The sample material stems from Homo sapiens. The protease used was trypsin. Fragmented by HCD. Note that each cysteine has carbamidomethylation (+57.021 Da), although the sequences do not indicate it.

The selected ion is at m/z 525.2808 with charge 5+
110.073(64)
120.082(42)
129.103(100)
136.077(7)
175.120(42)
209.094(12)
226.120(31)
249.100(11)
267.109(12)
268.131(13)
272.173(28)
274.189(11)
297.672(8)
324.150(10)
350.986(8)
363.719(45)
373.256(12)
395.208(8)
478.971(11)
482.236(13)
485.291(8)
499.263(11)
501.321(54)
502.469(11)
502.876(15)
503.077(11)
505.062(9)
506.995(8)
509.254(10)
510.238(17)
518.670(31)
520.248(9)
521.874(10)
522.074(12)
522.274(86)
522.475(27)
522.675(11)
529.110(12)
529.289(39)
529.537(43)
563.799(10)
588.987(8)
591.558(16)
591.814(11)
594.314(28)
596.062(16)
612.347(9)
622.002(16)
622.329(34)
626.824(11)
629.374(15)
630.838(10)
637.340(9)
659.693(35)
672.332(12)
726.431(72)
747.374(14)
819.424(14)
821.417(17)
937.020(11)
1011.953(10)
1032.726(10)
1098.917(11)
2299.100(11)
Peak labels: 175.12 = y1 +R, 274.19 = y2 +V, 373.26 = y3 +V, 501.32 = y4 +Q, 629.37 = y5 +Q, 726.43 = y6 +P, 363.72 = y6++, 622.00 = y15+++, 659.69 = y16+++ +L, 502.47 = y20^5, 509.25 = b4, 612.35 = y5-NH3, 226.12 = b2-NH3, 521.87 = p-NH3^5, 395.21 = int(KEH), 110.07 = immonium H, 120.08 = immonium F, 522.07 = p-NH3^5 M+1
Best hit: NKEHHLSDREFVFKEPQQVVR, 90%
PTMs: none; Monoisotopic mass: 2621.3463 Da; Protein: Alpha-ketoglutarate-dependent dioxygenase alkB homolog 3 (ALKBH3, Q96Q83); Location: 44-64; Observed mass: 2621.368 Da